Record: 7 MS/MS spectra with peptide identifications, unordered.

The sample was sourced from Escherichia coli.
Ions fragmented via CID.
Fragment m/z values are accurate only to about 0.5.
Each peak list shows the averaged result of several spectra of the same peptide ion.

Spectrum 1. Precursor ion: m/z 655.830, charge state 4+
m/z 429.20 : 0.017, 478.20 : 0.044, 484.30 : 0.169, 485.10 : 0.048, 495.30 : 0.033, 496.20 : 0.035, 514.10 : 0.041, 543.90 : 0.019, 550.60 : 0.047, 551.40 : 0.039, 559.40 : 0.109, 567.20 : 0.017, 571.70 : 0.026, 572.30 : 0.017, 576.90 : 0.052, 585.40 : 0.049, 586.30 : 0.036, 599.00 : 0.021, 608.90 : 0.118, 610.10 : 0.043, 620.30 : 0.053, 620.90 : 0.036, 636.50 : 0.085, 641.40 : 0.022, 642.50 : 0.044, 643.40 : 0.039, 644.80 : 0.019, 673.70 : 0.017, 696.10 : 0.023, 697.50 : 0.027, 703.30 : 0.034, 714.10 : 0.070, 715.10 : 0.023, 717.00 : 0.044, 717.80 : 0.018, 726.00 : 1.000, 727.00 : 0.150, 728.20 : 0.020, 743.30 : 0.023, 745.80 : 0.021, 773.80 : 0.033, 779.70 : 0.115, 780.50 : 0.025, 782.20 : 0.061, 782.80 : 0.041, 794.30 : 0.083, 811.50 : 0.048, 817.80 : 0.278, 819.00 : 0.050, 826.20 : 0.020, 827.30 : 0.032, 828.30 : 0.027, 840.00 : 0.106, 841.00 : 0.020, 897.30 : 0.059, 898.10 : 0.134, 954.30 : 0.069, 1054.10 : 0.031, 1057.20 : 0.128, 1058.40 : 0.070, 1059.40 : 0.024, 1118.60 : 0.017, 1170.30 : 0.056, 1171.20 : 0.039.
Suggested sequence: GLLTEAELDDIFSVQNLM[+15.9949]HPAYK
Probability correct: 99%
Interpreted peaks:
726.00 → y12^2
484.30 → y12^3
1057.20 → b10
608.90 → y10^2
779.70 → y20^3
559.40 → y9^2
840.00 → y14^2
636.50 → y16^3
714.10 → b7
782.20 → y13^2
897.30 → y15^2
1170.30 → b11
514.10 → b5
1171.20 → b11 13C
827.30 → b8
696.10 → b7-18
715.10 → b7 13C

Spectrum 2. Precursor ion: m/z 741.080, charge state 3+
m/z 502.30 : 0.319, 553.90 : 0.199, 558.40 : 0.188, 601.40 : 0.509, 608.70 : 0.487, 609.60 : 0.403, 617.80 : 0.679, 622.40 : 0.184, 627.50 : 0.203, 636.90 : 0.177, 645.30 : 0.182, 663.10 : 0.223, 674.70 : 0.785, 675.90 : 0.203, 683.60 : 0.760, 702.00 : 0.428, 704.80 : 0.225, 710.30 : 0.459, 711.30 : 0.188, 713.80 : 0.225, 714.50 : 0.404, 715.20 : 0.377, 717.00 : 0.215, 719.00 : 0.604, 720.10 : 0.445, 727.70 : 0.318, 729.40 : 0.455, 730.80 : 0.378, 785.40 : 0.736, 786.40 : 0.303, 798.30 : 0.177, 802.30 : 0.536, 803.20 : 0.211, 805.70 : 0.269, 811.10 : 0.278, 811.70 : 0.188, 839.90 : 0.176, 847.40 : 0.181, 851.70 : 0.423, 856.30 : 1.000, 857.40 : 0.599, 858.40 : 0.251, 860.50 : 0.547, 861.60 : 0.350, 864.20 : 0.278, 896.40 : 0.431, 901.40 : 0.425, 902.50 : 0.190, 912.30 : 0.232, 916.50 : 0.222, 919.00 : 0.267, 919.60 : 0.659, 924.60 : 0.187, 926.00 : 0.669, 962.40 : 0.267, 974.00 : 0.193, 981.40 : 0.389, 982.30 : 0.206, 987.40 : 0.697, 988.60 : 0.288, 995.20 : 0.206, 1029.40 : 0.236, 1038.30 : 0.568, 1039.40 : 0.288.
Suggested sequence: EGIAPKPLDANQMAALVELLK
Probability correct: 99%
Interpreted peaks:
856.30 → y8
683.60 → b13^2
785.40 → y7
987.40 → y9
617.80 → b12^2 or y17^3
926.00 → y17^2
719.00 → b14^2
857.40 → y8 13C
1038.30 → b20^2
860.50 → b17^2
601.40 → y5
714.50 → y6
981.40 → b19^2
502.30 → y4
786.40 → y7 13C
988.60 → y9 13C
811.10 → b16^2
553.90 → b11^2
558.40 → y10^2

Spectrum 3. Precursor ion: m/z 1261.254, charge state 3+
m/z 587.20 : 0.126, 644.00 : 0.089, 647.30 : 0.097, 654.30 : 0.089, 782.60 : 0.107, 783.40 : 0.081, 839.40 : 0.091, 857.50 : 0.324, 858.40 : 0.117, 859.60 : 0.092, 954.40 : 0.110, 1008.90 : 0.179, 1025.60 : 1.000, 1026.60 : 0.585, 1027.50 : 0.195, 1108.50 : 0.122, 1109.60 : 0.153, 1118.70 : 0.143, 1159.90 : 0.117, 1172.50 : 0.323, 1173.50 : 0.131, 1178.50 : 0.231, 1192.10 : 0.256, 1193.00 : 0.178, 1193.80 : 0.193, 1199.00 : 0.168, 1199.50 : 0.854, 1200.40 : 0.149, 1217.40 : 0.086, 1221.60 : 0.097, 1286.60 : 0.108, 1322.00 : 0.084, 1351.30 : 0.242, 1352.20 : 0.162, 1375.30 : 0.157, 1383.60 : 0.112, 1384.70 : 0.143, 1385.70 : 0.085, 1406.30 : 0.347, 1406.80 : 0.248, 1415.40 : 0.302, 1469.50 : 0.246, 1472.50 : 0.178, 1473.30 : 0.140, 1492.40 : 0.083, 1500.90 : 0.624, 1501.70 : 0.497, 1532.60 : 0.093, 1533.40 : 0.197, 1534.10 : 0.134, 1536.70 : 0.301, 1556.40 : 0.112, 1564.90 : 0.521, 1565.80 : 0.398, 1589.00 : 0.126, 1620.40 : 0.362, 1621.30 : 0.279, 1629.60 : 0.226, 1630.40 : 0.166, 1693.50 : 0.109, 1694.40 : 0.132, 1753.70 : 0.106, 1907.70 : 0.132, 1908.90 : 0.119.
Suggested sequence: ADPLEQGAGDQGLM[+15.9949]FGYATNETDVLM[+15.9949]PAPITYAHR
Probability correct: 90%
Interpreted peaks:
1025.60 → y9
1199.50 → b23^2 or y33^3
1500.90 → y27^2
1026.60 → y9 13C
1564.90 → y29^2
857.50 → y7
1172.50 → y10
1536.70 → y28^2
1192.10 → y21^2
1008.90 → y18^2
1472.50 → y26^2
1109.60 → y20-18^2
1118.70 → y20^2
1384.70 → y12
1173.50 → y10 13C
858.40 → y7 13C
954.40 → b10
1693.50 → y31^2
647.30 → y5
839.40 → b9
654.30 → b6
1385.70 → y12 13C
1322.00 → y23^2

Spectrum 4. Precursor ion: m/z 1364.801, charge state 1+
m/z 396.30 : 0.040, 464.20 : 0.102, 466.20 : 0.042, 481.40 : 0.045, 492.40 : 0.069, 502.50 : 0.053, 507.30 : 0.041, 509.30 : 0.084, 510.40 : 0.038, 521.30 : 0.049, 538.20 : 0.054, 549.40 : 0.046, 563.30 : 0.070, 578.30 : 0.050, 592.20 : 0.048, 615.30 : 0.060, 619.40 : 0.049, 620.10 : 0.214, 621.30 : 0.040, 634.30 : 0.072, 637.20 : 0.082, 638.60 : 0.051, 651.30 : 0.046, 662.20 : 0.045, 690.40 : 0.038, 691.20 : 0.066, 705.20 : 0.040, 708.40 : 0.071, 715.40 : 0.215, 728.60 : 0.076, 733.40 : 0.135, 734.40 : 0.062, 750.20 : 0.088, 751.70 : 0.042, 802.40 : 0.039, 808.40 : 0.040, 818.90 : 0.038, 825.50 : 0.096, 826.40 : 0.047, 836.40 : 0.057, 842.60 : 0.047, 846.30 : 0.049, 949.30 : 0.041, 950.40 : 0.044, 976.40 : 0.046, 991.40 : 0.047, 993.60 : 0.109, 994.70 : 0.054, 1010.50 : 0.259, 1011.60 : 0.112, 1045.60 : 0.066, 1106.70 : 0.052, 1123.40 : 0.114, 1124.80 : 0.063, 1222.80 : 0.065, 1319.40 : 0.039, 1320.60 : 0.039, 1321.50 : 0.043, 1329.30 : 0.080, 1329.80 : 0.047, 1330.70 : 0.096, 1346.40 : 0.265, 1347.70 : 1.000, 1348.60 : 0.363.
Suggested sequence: AAVLPANLIQAQR
Probability correct: 99%
Interpreted peaks:
1347.70 → precursor-17
1010.50 → y9
1123.40 → y10
1011.60 → y9 13C
750.20 → b8
637.20 → b7

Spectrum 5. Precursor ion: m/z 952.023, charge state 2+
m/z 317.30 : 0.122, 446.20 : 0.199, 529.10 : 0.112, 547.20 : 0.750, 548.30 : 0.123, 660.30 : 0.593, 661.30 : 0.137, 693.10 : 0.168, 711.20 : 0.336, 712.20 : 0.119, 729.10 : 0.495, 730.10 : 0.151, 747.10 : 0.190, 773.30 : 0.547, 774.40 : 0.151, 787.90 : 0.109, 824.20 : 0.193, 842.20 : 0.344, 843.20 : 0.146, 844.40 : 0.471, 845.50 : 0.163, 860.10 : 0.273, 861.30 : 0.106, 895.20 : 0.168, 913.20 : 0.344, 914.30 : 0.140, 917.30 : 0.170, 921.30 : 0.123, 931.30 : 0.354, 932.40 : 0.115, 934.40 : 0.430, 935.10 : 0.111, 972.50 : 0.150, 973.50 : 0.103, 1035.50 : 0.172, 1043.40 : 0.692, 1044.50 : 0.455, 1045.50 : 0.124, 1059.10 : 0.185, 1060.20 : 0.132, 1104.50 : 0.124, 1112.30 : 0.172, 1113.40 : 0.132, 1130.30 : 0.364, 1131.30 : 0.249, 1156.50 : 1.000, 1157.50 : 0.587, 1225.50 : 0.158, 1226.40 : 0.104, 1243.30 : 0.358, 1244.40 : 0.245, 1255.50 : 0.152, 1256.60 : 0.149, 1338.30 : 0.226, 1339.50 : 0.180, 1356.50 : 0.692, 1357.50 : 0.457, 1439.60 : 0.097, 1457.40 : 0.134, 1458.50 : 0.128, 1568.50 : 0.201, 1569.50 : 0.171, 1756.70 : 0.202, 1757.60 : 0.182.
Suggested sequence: DGTTTATVLAQAIITEGLK
Probability correct: 99%
Interpreted peaks:
1156.50 → y11
547.20 → y5 or b6
1043.40 → y10
1356.50 → y13 or b14
660.30 → y6
1157.50 → y11 13C
773.30 → y7
729.10 → b8-18
844.40 → y8
1044.50 → y10 13C
1130.30 → b12
1243.30 → b13
931.30 → b10
913.20 → b10-18
842.20 → b9-18
860.10 → b9
1131.30 → b12 13C
1244.40 → b13 13C
1756.70 → b18
1568.50 → b16-18
446.20 → y4
747.10 → b8
1757.60 → b18 13C
1112.30 → b12-18
1569.50 → b16-18 13C
845.50 → y8 13C
1225.50 → b13-18
1255.50 → y12
730.10 → b8-18 13C
774.40 → y7 13C
972.50 → y9
1256.60 → y12 13C
843.20 → b9-18 13C
914.30 → b10-18 13C
661.30 → y6 13C
1457.40 → b15
1458.50 → b15 13C
932.40 → b10 13C
529.10 → b6-18 or y5-18
973.50 → y9 13C
1439.60 → b15-18

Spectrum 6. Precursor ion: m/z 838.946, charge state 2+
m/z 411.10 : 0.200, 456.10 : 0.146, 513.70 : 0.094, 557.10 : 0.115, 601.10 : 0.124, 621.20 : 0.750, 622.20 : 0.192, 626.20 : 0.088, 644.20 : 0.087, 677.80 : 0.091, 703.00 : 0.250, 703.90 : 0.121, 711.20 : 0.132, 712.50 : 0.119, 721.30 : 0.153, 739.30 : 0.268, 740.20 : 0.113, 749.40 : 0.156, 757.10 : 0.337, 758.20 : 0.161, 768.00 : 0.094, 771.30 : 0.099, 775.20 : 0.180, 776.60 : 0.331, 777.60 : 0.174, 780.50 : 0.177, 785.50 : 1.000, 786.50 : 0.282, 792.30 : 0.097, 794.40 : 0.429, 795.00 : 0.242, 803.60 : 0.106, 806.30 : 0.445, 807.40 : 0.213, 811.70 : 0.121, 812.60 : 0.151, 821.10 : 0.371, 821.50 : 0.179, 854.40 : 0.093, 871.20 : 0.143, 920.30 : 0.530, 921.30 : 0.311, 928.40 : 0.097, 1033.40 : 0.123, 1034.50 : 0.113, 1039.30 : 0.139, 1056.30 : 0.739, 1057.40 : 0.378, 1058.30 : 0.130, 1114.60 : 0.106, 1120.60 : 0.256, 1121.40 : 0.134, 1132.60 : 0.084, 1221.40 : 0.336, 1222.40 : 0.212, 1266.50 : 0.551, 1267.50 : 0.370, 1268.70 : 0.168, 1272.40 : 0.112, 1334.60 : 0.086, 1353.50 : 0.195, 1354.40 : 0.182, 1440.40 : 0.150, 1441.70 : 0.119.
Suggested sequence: AGDVITSLNGKPISSFA
Probability correct: 99%
Interpreted peaks:
621.20 → y6
1056.30 → b11
1266.50 → b13
920.30 → y9
806.30 → y8
794.40 → b16^2 or y16-18^2
1057.40 → b11 13C
1267.50 → b13 13C
757.10 → b8
1221.40 → y12
921.30 → y9 13C
739.30 → b8-18
1120.60 → y11
807.40 → y8 13C
1222.40 → y12 13C
411.10 → y4
1353.50 → b14
622.20 → y6 13C
1354.40 → b14 13C
758.20 → b8 13C
749.40 → y7
1440.40 → b15
456.10 → b5
871.20 → b9
1039.30 → b11-17
1121.40 → y11 13C
1033.40 → y10
557.10 → b6
740.20 → b8-18 13C
928.40 → b10
626.20 → b7-18
644.20 → b7
1334.60 → y13

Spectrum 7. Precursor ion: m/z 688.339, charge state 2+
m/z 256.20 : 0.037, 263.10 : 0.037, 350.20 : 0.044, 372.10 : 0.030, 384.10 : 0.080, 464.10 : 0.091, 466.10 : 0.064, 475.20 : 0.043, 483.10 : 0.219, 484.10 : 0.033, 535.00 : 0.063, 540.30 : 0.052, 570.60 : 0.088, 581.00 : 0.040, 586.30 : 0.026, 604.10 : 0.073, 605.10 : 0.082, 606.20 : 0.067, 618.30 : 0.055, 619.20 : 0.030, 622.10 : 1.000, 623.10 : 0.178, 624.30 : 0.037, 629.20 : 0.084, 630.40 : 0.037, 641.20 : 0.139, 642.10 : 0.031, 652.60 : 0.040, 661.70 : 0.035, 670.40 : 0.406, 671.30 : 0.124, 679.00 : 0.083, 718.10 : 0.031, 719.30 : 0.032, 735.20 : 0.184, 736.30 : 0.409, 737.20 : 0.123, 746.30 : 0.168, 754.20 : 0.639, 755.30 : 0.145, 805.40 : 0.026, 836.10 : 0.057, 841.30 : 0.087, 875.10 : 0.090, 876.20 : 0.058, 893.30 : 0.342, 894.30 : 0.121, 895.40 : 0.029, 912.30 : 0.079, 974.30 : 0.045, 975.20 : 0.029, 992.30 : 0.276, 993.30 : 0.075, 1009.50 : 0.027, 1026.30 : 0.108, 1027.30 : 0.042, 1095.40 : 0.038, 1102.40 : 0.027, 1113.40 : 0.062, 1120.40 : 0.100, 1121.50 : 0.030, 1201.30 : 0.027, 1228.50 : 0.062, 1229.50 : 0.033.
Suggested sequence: AIAQVGTISANSDE
Probability correct: 99%
Interpreted peaks:
622.10 → y6
754.20 → b8
736.30 → b8-18
893.30 → y9
992.30 → y10
483.10 → b5
735.20 → y7
623.10 → y6 13C
755.30 → b8 13C
641.20 → b7
737.20 → b8-18 13C
894.30 → y9 13C
1026.30 → b11
1120.40 → y11
464.10 → y4
841.30 → b9
679.00 → precursor-18^2
605.10 → y6-17
384.10 → b4
912.30 → b10
993.30 → y10 13C
604.10 → y6-18
466.10 → b5-17
535.00 → y5
1113.40 → b12
1228.50 → b13
540.30 → b6
974.30 → y10-18
1027.30 → b11 13C
1095.40 → b12-18
263.10 → y2
484.10 → b5 13C
1229.50 → b13 13C
642.10 → b7 13C
718.10 → y7-17
1121.50 → y11 13C
1102.40 → y11-18